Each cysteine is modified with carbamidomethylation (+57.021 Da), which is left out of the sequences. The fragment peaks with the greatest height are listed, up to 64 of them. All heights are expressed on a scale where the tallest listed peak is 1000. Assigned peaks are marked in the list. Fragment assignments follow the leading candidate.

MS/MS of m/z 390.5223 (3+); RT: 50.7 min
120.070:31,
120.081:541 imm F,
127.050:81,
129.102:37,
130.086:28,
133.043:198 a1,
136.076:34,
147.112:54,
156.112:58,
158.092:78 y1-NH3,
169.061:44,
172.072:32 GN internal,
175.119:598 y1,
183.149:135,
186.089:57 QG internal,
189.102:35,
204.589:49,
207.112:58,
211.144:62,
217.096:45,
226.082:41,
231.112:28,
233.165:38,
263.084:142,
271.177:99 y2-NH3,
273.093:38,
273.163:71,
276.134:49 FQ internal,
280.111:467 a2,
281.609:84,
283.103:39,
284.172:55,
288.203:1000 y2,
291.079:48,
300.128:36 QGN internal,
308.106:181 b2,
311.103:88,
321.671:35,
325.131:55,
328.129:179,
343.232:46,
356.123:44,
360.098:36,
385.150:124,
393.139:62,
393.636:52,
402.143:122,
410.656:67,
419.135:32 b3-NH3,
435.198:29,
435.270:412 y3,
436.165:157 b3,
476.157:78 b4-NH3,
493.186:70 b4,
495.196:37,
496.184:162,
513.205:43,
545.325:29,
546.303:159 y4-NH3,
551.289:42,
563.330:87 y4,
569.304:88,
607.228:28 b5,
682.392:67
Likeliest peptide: CFQGNQFLR
Reliability: confident, 99%
Modifications: only the fixed ones
Elemental formula: C51H76N16O14S
Precursor mass error: +0.3 ppm
Backbone bonds with an ion: 7 of 8
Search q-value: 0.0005
Termini: one end was not made by the enzyme

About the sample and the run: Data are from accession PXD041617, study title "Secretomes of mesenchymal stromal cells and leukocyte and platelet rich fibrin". Sample origin: Homo sapiens. Proteins were digested with trypsin. Spectra were acquired by HCD fragmentation; the instrument was LTQ Orbitrap Elite.